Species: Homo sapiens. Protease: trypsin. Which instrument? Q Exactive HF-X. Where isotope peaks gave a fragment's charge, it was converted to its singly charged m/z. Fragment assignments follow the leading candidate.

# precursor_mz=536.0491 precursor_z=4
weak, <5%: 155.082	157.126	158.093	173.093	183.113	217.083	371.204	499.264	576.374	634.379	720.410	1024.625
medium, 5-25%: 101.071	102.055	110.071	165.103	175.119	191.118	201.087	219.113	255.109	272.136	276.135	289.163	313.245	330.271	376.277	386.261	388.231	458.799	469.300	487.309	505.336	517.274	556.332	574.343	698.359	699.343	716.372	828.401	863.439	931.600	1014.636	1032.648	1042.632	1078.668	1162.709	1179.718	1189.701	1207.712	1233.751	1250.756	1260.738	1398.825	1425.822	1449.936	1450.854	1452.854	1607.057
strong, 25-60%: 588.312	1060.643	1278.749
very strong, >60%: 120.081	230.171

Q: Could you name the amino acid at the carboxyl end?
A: Arginine, i.e. R.

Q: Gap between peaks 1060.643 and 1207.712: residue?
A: The two peaks differ by 147.069; this matches phenylalanine (F), residue mass 147.068.

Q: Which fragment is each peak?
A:
101.07	imm Q
102.06	a1
120.08	imm F
158.09	y1-NH3
173.09	int AE-CO
175.12	y1
191.12	int FA-CO
201.09	int AE
217.08	int SE
219.11	int FA
230.17	cleaved tag
272.14	y2-NH3
276.14	int FQ
289.16	y2
371.20	y3-NH3
388.23	y3
469.30	b2-H2O
487.31	b2
499.26	y4-H2O
505.34	int K[+229.1629]F
517.27	y4
556.33	b3-H2O
574.34	b3
576.37	int K[+229.1629]FA
588.31	y5
634.38	int EK[+229.1629]F
698.36	y6-H2O
699.34	y6-NH3
716.37	y6
863.44	y7
931.60	int K[+229.1629]SEK[+229.1629]
1032.65	a5
1042.63	b5-H2O
1060.64	b5
1179.72	a6
1189.70	b6-H2O
1207.71	b6
1250.76	a7
1260.74	b7-H2O
1278.75	b7
1425.82	b8

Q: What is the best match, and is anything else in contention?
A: EK[+229.1629]SEK[+229.1629]FAFQAEVNR
Probability correct: 0.99

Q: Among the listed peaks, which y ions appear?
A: y1, y2, y3, y4, y5, y6 and y7.